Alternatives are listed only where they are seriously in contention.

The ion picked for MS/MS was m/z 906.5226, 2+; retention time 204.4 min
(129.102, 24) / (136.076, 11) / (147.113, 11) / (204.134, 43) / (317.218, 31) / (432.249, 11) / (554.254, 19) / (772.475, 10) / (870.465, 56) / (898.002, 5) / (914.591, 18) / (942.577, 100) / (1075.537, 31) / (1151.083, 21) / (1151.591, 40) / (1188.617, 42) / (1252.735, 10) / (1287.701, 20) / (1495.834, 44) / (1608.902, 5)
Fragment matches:
- b8, 942.577
- y8, 870.465
- b13, 1495.834
- y2, 204.134
- y11-H2O, 1151.591
- y3, 317.218
- y1-H2O, 129.102
- internal PNVQD, 554.254
- y1, 147.113
- y4, 432.249
- b11, 1252.735
- b6, 772.475
- b14, 1608.902
- precursor-NH3++, 898.002
Ranking:
1) RILFLEGIPNVQDLGK (80%)
2) RILFLEGLPNVQDLGK (10%)
Neutral mass: 1811.031 Da

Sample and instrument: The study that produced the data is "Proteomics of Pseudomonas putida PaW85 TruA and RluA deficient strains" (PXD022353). The sample is from Pseudomonas putida KT2440. Sample details: strain: PaW85 (KT2440 isogenic); material: whole cells; genotype: truA deletion; medium: M9 glucose + casamino acids; time: mid-log phase. Peptides were produced with trypsin as the protease. Instrument = LTQ Orbitrap XL.